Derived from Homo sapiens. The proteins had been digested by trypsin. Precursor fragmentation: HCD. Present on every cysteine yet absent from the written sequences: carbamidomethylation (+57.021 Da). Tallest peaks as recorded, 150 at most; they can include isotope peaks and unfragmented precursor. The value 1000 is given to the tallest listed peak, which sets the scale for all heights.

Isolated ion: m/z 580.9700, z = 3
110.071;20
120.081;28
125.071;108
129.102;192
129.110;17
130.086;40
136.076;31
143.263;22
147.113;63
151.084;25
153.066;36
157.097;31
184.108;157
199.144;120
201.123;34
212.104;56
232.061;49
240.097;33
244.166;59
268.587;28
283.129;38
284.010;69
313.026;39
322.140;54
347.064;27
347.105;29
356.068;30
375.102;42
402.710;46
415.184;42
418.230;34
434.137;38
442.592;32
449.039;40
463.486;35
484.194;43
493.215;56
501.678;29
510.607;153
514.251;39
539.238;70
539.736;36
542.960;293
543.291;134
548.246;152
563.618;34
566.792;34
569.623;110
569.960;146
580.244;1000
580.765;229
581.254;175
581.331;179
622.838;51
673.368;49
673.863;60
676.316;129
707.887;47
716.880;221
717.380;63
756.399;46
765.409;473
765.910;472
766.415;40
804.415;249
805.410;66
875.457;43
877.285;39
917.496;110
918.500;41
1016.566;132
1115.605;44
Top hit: NPPSTEVVIKEESSPK
Reliability: 99%
PTMs: none
Calculated mass: 1739.8941 Da
Intensity explained: 51%
Protein's organism: Homo sapiens
Observed mass: 1739.888 Da
Peak assignments: 765.41 = y14++, 765.91 = y14++ isotope, 542.96 = y15+++, 804.42 = y7, 716.88 = y13++, 129.10 = y1-H2O, 184.11 = a2, 510.61 = y14+++, 543.29 = y15+++ isotope, 1016.57 = y9, 676.32 = y6, 199.14 = VV internal, 917.50 = y8, 717.38 = y13++ isotope, 147.11 = y1, 673.86 = y12++ isotope, 244.17 = y2, 212.10 = b2, 622.84 = y11++, 673.37 = y12++, 756.40 = y14-H2O++, 402.71 = y7++, 415.18 = PSTE internal, 918.50 = y8 isotope, 766.42 = y14++ 2nd isotope, 130.09 = y1-NH3, 514.25 = PSTEV internal, 418.23 = y4, 157.10 = y3-H2O++